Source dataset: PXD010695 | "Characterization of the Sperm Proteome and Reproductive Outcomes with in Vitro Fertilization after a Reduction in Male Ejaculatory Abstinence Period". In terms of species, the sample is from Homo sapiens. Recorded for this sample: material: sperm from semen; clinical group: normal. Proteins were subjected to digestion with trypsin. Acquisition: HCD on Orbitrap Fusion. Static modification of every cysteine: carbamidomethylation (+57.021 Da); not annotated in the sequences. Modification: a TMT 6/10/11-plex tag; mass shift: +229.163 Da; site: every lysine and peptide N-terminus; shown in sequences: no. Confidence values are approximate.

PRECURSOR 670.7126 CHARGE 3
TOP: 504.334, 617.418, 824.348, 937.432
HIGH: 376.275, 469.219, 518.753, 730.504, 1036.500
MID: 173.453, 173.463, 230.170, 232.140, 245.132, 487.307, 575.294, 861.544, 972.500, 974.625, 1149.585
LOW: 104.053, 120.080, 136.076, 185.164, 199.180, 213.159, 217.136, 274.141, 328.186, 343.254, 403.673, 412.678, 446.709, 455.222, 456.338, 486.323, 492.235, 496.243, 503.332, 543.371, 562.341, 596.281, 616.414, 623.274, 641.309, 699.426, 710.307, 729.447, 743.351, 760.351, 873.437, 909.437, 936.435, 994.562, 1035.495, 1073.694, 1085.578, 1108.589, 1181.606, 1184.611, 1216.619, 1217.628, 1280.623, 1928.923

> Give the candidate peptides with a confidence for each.
M[Oxidation]DMSNIVLMLIQK 98%

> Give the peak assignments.
104.05: Imm-M, 185.16: IV-CO internal, 213.16: IV internal, 217.14: LM-CO internal, 230.17: intact tag, 245.13: LM internal, 376.28: y1, 486.32: y2-H2O, 487.31: y2-NH3, 492.24: b2, 504.33: y2, 617.42: y3, 623.27: b3, 710.31: b4, 730.50: y4, 760.35: b5-CH4SO, 824.35: b5, 861.54: y5, 873.44: b6-CH4SO, 909.44: a6, 937.43: b6, 972.50: b7-CH4SO, 974.63: y6, 1036.50: b7, 1073.69: y7, 1149.59: b8, 1280.62: b9

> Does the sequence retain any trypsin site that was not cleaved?
The peptide contains none.

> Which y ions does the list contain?
y1, y2, y3, y4, y5, y6 and y7.

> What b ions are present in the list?
b2, b3, b4, b5, b6, b7, b8 and b9.

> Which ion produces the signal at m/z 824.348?
mz=824.348; ion=b5; description=the first 5 residues (MDMSN), charge 1+